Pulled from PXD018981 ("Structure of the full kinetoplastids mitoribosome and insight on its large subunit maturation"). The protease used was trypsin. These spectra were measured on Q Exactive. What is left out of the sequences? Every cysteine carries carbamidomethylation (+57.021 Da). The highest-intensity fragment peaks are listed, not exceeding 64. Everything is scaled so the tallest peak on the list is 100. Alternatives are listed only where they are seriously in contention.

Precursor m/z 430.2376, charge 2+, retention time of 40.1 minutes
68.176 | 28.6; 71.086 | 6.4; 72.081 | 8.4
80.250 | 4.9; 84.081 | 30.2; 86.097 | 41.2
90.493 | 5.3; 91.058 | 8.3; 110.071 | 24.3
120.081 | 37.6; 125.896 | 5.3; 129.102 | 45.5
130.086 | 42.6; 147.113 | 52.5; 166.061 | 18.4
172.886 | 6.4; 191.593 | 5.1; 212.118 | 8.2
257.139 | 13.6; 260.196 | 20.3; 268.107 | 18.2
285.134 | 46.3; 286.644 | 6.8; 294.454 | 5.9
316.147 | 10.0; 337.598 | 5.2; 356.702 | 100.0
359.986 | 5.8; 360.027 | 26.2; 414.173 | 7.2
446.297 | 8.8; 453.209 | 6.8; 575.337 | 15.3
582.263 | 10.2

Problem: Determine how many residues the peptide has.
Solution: Residue count: 7.

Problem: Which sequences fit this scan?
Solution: FHESVLK
Est. probability: 98%

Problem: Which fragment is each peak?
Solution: [(72.081, "imm(V)"), (84.081, "imm(K-NH3)"), (86.097, "imm(L/I)"), (110.071, "imm(H)"), (120.081, "imm(F)"), (129.102, "y(1)-H2O"), (130.086, "y(1)-NH3"), (147.113, "y(1)"), (257.139, "a(2)"), (260.196, "y(2)"), (285.134, "b(2)"), (316.147, "ESV internal"), (356.702, "y(6)^2"), (414.173, "b(3)"), (446.297, "y(4)"), (453.209, "HESV internal"), (575.337, "y(5)"), (582.263, "b(5)-H2O")]

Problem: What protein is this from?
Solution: Ribosomal protein L7/L12 (ECC02_006777, A0A7J6Y0L3, Trypanosoma cruzi), residues 64 to 70; the same sequence is also encoded elsewhere (other genes: 4).

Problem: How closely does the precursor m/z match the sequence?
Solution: The theoretical m/z is 430.2373, which gives an error of +0.8 ppm.